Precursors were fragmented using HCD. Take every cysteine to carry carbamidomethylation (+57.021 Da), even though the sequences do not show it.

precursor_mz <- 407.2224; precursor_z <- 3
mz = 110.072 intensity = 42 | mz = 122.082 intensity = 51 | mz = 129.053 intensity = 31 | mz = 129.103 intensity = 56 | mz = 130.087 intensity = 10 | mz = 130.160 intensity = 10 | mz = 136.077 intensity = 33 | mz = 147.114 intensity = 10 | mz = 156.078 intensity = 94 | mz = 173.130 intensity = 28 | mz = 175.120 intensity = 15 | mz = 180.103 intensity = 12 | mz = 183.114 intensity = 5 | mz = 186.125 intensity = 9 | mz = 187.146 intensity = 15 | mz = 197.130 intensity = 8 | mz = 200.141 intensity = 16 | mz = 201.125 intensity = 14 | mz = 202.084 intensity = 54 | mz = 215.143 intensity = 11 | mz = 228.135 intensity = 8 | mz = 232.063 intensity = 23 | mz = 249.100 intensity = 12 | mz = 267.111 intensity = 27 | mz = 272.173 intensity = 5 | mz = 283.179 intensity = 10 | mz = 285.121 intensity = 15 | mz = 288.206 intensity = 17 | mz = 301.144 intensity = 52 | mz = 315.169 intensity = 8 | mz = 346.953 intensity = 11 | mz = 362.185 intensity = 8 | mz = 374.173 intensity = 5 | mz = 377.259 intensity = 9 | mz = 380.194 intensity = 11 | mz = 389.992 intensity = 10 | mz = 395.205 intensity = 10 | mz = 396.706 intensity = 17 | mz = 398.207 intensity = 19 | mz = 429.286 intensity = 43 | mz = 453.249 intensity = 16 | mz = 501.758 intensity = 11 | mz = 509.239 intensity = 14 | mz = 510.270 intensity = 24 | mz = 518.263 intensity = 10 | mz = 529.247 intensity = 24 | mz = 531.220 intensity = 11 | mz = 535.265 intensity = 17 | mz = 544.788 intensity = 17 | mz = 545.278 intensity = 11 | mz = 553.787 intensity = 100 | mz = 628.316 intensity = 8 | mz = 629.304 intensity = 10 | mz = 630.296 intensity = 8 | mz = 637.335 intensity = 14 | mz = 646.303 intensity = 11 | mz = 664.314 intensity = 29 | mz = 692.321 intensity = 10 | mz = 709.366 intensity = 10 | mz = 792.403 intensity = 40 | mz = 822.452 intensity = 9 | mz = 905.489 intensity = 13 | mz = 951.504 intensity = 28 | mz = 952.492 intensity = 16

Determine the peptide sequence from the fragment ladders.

Precursor: m/z 407.2224; charge: 3+; neutral mass: 1218.645 Da.

Start at 19.018 (water plus a proton) and follow the y series from the C-terminus:
y1 156.078: +137.060 = H
y2 285.121: +129.043 = E
y3 398.207: +113.086 = L/I
y4 535.265: +137.058 = H
y5 664.314: +129.049 = E
y6 792.403: +128.089 = K
y7 905.489: +113.086 = L/I
Intact peptide (MH+) less the final y ion: 314.16 = a gap that may be K + W (this step gives no order)

b series | from N-terminus | start H+ (1.007):
b2 201.125: +200.118 = a gap that may be L/I + S, or T + V (this step gives no order)
b3 315.169: +114.044 = N
b ion 822.452: +507.283 = residues left unassigned
Delta mass, final b ion to full peptide (MH+ minus water): 379.19 = residues left unassigned

What the steps support is <200.118>NLKEHLEH; they leave the rest open. I and L are not distinguished.

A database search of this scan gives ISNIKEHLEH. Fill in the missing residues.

200.118: IS, 200.116 by calculation
Calculated mass 1218.636 Da; observed 1218.645 Da.

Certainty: high
Fragment matches: 553.787: y9++, 156.078: y1+, 202.084: internal SN, 110.072: immonium H, 792.403: y6+, 664.314: y5+, 173.130: a2+, 267.111: y2-H2O+, 510.270: y8++, 398.207: y3+, 544.788: y9-H2O++, 396.706: y6++, 535.265: y4+, 453.249: y7++, 200.141: internal NI-CO, 285.121: y2+, 201.125: b2+, 509.239: internal EHLE, 905.489: y7+, 545.278: y9-NH3++, 380.194: y3-H2O+, 501.758: y8-NH3++, 646.303: y5-H2O+, 395.205: internal KEH, 822.452: b7+, 315.169: b3+, 228.135: internal NI, 183.114: b2-H2O+